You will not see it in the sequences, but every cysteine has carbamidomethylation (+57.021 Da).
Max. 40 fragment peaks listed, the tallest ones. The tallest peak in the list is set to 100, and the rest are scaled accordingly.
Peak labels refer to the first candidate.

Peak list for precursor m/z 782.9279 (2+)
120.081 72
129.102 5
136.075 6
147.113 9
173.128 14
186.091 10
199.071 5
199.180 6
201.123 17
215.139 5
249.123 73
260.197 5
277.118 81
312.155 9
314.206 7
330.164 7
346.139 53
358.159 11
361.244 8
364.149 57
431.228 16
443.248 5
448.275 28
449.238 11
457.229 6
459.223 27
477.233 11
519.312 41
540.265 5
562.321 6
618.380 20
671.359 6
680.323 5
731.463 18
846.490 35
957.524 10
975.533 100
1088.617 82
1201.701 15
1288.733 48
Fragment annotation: none
Call: unidentified
Precursor neutral mass: 1563.841 Da

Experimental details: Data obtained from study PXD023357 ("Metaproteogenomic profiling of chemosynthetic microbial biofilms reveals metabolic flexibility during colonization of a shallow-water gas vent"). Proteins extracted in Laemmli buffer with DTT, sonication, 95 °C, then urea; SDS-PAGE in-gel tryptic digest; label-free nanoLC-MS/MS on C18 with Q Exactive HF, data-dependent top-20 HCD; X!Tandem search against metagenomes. The sample: organism: microbial mat metagenome (Epsilon- and Gammaproteobacteria); material: filamentous microbial biofilm; setting: shallow-water marine gas vent, about 3 m depth; extract: total protein, Laemmli buffer and urea, in-gel trypsin digest; method: label-free nanoLC-MS/MS, C18, Q Exactive HF, data-dependent acquisition. The proteins were cleaved with trypsin.